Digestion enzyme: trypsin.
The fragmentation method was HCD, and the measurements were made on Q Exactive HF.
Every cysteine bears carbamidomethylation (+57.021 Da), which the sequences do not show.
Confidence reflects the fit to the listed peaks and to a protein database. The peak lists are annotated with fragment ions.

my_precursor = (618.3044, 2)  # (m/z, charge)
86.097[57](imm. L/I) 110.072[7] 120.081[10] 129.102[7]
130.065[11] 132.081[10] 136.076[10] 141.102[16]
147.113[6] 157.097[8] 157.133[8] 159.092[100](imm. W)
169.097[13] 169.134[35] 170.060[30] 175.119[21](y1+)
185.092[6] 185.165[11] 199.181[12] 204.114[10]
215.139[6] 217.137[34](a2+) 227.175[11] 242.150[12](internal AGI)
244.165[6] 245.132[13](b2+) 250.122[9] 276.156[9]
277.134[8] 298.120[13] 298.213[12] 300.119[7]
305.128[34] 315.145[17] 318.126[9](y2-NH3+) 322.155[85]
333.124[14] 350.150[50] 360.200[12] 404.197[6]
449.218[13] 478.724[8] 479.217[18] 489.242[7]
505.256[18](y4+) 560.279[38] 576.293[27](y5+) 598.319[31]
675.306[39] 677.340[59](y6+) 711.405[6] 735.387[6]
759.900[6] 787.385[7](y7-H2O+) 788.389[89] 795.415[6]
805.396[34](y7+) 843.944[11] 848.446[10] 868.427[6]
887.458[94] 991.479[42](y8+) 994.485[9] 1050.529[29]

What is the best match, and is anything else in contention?
LMWQTAGICR, probability 99%
Probable second peptide in the scan: WYVIDAEGQR, charge 2, m/z 618.80; its peaks: b2+ 350.150, y3+ 360.200, b3+ 449.218, y4+ 489.242, y5+ 560.279, y6+ 675.306, y7+ 788.389, y8+ 887.458, y9+ 1050.529